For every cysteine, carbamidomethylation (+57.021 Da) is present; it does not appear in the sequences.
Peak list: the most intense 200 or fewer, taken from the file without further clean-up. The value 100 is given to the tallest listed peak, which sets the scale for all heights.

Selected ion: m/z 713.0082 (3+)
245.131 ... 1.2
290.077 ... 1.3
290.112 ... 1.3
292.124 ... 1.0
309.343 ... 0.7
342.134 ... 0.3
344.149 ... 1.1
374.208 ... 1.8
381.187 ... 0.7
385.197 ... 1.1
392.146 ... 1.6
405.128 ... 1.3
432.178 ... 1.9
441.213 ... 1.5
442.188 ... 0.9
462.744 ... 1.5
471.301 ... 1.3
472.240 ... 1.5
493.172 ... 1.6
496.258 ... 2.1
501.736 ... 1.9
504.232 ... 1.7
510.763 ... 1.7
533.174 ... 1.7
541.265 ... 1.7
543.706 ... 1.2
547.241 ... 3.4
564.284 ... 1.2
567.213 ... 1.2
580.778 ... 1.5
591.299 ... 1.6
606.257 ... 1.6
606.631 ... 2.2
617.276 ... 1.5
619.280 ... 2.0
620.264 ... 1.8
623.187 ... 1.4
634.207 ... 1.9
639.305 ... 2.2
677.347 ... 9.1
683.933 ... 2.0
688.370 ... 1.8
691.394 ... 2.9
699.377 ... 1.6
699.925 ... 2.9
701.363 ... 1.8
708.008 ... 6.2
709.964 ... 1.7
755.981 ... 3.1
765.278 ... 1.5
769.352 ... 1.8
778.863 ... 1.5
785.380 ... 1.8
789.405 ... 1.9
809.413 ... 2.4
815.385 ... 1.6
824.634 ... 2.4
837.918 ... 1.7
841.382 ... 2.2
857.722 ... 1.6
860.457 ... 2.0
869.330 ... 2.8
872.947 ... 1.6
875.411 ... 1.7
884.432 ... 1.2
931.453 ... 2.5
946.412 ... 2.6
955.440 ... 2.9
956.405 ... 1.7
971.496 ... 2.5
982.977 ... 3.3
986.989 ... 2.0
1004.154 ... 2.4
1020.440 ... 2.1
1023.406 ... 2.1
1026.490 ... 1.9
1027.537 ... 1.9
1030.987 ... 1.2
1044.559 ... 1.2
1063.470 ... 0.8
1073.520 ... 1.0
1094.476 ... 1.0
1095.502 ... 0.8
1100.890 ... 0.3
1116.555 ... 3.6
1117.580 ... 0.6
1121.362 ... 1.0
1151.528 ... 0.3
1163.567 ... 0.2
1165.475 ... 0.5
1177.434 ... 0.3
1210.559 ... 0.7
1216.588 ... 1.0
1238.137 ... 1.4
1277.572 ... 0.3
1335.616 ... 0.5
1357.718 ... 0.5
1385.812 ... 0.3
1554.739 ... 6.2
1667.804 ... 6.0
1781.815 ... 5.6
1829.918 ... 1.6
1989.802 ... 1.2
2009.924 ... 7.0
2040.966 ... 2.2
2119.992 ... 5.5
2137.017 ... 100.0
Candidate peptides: {"KN[Deamidated]LDSTTVAIHDEEIYCK": "tentative"}
Precursor neutral mass: 2136.003 Da
Identified fragments:
* 2137.017 = p
* 1554.739 = b(14)
* 1667.804 = b(15)
* 547.241 = y(8)^2
* 841.382 = y(6)
* 639.305 = y(10)^2
* 1027.537 = b(10)-NH3
* 769.352 = b(14)-NH3^2
* 541.265 = b(5)-H2O
* 956.405 = y(7)
* 472.240 = b(4)
* 290.112 = y(2)-NH3
* 1044.559 = b(10)
* 381.187 = b(7)^2
* 1277.572 = y(10)

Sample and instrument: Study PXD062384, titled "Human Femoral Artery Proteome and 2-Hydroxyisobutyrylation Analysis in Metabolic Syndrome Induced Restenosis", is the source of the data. Derived from Homo sapiens. The study examines how metabolic syndrome relates to restenosis after stenting in peripheral arterial disease, profiling the proteome and lysine 2-hydroxyisobutyrylation (Khib) in human femoral artery tissue. Whole-proteome and Khib-modified peptide analyses were performed on restenotic vessels from patients with and without metabolic syndrome. Proteolysis was carried out with trypsin. MS used: timsTOF Pro. Peaks come from MaxQuant's processed lists, in which most multiply charged fragments are given as 1+.